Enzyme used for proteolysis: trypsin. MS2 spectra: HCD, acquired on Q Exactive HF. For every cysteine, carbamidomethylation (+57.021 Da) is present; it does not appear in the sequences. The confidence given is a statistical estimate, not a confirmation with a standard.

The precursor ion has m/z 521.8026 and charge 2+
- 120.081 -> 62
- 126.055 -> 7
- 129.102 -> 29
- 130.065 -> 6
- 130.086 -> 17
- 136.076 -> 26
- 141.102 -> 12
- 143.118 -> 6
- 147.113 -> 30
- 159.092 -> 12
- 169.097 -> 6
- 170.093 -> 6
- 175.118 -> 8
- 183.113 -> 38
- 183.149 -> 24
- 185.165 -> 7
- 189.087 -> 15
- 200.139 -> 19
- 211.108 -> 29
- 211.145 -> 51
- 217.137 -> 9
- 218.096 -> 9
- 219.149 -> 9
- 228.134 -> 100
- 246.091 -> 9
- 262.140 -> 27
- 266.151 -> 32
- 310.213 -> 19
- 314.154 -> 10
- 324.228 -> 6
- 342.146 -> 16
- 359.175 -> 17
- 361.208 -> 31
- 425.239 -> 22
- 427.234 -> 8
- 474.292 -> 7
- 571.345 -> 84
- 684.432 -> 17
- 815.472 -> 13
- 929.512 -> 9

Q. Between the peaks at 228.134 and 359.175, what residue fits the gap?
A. The interval measures 131.041 and matches methionine (M), residue mass 131.040.

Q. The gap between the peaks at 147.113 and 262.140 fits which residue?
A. Subtraction gives 115.027, which matches the residue mass of aspartate (D) (115.027).

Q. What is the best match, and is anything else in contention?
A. {"LNMLPLVDK": "confident"}

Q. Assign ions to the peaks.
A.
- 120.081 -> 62 unknown
- 126.055 -> 7 unknown
- 129.102 -> 29 y1-18
- 130.065 -> 6 unknown
- 130.086 -> 17 y1-17
- 136.076 -> 26 unknown
- 141.102 -> 12 unknown
- 143.118 -> 6 unknown
- 147.113 -> 30 y1
- 159.092 -> 12 unknown
- 169.097 -> 6 unknown
- 170.093 -> 6 unknown
- 175.118 -> 8 unknown
- 183.113 -> 38 unknown
- 183.149 -> 24 LP-28 internal
- 185.165 -> 7 unknown
- 189.087 -> 15 unknown
- 200.139 -> 19 a2
- 211.108 -> 29 b2-17
- 211.145 -> 51 LP internal
- 217.137 -> 9 unknown
- 218.096 -> 9 NM-28 internal
- 219.149 -> 9 unknown
- 228.134 -> 100 b2
- 246.091 -> 9 NM internal
- 262.140 -> 27 y2
- 266.151 -> 32 unknown
- 310.213 -> 19 PLV internal
- 314.154 -> 10 unknown
- 324.228 -> 6 LPL internal
- 342.146 -> 16 b3-17
- 359.175 -> 17 b3
- 361.208 -> 31 y3
- 425.239 -> 22 PLVD internal
- 427.234 -> 8 unknown
- 474.292 -> 7 y4
- 571.345 -> 84 y5
- 684.432 -> 17 y6
- 815.472 -> 13 y7
- 929.512 -> 9 y8

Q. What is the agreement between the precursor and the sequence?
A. Using the theoretical m/z of 521.8019, one obtains an error of +1.3 ppm.

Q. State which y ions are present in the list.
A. y1, y2, y3, y4, y5, y6, y7 and y8.